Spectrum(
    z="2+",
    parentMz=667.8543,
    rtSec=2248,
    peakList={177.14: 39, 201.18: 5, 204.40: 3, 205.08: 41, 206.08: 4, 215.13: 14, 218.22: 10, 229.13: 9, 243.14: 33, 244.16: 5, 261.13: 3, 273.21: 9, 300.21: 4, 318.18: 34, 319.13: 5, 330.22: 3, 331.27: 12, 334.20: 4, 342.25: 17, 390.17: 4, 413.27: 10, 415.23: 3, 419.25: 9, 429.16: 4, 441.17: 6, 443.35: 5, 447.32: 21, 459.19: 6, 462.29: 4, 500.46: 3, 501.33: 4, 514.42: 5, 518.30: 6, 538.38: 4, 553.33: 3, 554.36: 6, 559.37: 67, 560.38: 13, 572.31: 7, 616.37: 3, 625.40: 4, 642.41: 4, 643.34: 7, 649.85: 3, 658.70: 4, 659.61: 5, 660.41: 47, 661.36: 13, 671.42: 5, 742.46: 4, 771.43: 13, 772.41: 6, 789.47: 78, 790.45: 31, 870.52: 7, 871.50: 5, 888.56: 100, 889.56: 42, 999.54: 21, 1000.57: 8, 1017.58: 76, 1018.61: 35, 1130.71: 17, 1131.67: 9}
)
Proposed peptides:
  GFLEVETPMLAK	99%
Formula: C61H99N13O18S
Mass error: -0.8 ppm
Bond coverage: 9 of 11
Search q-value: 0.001
Peak labels:
177.14  a2
201.18  y2-NH3
205.08  b2
218.22  y2
300.21  b3-H2O
318.18  b3
331.27  y3
419.25  a4
429.16  b4-H2O
447.32  b4
462.29  y4
518.30  a5
559.37  y5
560.38  y5 M+1
642.41  y6-H2O
643.34  y6-NH3
660.41  y6
661.36  y6 M+1
771.43  y7-H2O
789.47  y7
790.45  y7 M+1
870.52  y8-H2O
888.56  y8
889.56  y8 M+1
999.54  y9-H2O
1017.58  y9
1018.61  y9 M+1
1130.71  y10
1131.67  y10 M+1

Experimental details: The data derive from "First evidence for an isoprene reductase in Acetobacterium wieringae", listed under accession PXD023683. Conditions of this sample: organism: enrichment culture (Acetobacterium wieringae and Comamonas sp.); material: cells; medium: H2/bicarbonate minimal medium; treatment: no isoprene; time: 10 days. Enzyme used for proteolysis: trypsin. Data were collected with HCD fragmentation on Orbitrap Fusion Lumos. Fragments were measured at unit resolution, so match them within 0.5 m/z.